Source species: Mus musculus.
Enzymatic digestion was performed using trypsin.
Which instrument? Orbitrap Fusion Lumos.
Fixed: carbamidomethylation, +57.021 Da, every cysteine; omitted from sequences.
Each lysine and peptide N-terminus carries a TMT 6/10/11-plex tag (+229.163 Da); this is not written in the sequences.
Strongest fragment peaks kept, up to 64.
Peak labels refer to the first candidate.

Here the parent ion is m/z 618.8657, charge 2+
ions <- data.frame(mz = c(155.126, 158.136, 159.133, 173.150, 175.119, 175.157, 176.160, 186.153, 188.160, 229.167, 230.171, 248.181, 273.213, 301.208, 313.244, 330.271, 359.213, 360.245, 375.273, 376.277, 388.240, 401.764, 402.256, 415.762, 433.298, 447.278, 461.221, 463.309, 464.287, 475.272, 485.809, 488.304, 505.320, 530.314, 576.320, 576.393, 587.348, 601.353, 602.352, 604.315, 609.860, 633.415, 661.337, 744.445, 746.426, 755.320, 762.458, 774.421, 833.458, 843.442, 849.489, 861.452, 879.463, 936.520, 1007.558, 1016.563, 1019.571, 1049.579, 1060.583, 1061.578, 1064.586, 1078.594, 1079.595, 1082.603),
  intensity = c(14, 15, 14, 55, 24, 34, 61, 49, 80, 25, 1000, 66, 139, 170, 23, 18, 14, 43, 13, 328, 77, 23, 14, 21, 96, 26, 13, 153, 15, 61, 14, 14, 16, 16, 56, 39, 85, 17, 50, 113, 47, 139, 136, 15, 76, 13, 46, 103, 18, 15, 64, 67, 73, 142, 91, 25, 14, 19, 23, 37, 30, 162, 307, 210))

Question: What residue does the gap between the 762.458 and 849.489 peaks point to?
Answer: Here the gap is 87.031, a match for serine (S) with its residue mass of 87.032.

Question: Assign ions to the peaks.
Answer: 230.171 = intact tag, 273.213 = a(1), 301.208 = b(1), 360.245 = a(2), 376.277 = y(1), 388.240 = b(2), 447.278 = a(3), 463.309 = y(2), 475.272 = b(3), 576.320 = a(4), 576.393 = y(3), 604.315 = b(4), 609.860 = precursor-H2O^2+, 633.415 = y(4), 661.337 = b(5), 744.445 = y(5)-H2O, 746.426 = a(6), 762.458 = y(5), 774.421 = b(6), 833.458 = a(7), 843.442 = b(7)-H2O, 849.489 = y(6), 861.452 = b(7), 936.520 = y(7)

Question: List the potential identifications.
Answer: ASSEGLSK
Match probability: 0.99